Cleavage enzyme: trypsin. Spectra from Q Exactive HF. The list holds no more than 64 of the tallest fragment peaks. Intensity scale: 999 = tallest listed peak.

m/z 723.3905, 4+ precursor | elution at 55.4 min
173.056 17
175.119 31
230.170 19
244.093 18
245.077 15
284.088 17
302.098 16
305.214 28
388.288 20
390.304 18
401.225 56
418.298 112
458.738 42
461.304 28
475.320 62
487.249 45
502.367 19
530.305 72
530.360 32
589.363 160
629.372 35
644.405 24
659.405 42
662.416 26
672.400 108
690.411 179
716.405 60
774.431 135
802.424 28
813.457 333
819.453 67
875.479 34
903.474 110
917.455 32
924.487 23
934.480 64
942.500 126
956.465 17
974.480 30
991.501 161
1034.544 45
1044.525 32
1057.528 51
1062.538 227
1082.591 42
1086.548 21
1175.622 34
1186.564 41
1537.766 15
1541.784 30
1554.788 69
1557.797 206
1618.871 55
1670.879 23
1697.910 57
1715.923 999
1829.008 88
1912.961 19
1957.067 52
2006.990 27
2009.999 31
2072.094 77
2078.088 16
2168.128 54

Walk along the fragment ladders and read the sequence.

At charge 4+, a precursor m/z of 723.3905 gives a neutral mass of 2889.533 Da.

From a start of water plus a proton (19.018), the y ions read from the C-terminal end:
y1 175.119: +156.101 = R
y(n) 530.305: +355.186 = an unread stretch
y(n) 629.372: +99.067 = V
y(n) 716.405: +87.033 = S
y(n) 813.457: +97.052 = P
y(n) 942.500: +129.043 = E
y(n) 1057.528: +115.028 = D
y(n) 1186.564: +129.036 = E
y(n) 1618.871: +432.307 = K(+304.21)
y(n) 1715.923: +97.052 = P
y(n) 1829.008: +113.085 = L/I
y(n) 1957.067: +128.059 = tentatively Q, or A + G, order unknown
y(n) 2072.094: +115.027 = D
Between the last y ion and the whole peptide (MH+): 818.45 = an unread stretch

b series, read from the N-terminus, beginning at a proton (1.007):
b1 418.298: +417.291 = L/I with the terminal +304.21
b2 475.320: +57.022 = G
b3 589.363: +114.043 = N
b4 690.411: +101.048 = T
b5 819.453: +129.042 = E
b6 934.480: +115.027 = D
b7 991.501: +57.021 = G
b8 1062.538: +71.037 = A
b9 1175.622: +113.084 = L/I
b(n) 2078.088: +902.466 = an unread stretch

That gives [TMTpro]-LGNTEDGALPK[TMTpro]EDEPSV<355.186>R; these steps do not settle the rest. L is written for L/I.

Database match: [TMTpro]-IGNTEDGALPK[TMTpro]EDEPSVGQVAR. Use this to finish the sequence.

355.186 Da is GQVA, whose residues add up to 355.186.
Total: 2889.533 Da calculated, 2889.533 Da from the precursor.

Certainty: 99%
Fragment ions: 175.12 (y1+), 530.31 (y5+), 629.37 (y6+), 716.41 (y7+), 813.46 (y8+), 942.50 (y9+), 1057.53 (y10+), 1186.56 (y11+), 1618.87 (y12+), 1715.92 (y13+), 1829.01 (y14+), 1957.07 (y16+), 2072.09 (y17+), 418.30 (b1+), 475.32 (b2+), 589.36 (b3+), 690.41 (b4+), 819.45 (b5+), 934.48 (b6+), 991.50 (b7+), 1062.54 (b8+), 1175.62 (b9+), 2078.09 (b14+), 924.49 (y9-H2O+), 1697.91 (y13-H2O+), 672.40 (b4-H2O+), 802.42 (b5-NH3+), 917.46 (b6-NH3+), 974.48 (b7-NH3+), 1044.53 (b8-H2O+), 390.30 (a1+), 662.42 (a4+), 1034.54 (a8+), 173.06 (int(DG)), 244.09 (int(DGA)), 245.08 (int(ED)), 284.09 (int(EDG-H2O)), 302.10 (int(EDG)), 502.37 (int(PK[TMTpro]-CO)), 530.36 (int(PK[TMTpro])), 659.41 (int(PK[TMTpro]E)), 774.43 (int(PK[TMTpro]ED)), 903.47 (int(PK[TMTpro]EDE)), 305.21 (intact tag)